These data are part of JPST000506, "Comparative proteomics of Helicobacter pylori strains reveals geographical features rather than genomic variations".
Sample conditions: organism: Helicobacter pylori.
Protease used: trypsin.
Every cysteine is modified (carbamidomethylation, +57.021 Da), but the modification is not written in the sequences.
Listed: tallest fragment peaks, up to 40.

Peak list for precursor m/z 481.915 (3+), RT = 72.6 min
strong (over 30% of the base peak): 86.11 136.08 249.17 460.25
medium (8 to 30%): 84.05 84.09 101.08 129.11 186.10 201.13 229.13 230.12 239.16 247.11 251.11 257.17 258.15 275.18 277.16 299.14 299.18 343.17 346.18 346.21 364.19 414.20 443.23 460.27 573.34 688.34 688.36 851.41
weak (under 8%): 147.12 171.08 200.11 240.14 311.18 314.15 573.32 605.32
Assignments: y2 = 275.18, y3 = 346.21, y4 = 460.25, y5 = 573.34, y6 = 688.36, y7 = 851.41, b2 = 277.16, b3 = 364.19, y2-NH3 = 258.15, y4-NH3 = 443.23, b3-H2O = 346.18
Leading candidate: IYSTQYDINAQK
ID confidence: 0.99
Chemical formula: C64H98N16O22; Matched intensity: 29%; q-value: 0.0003; Neutral mass: 1442.723 Da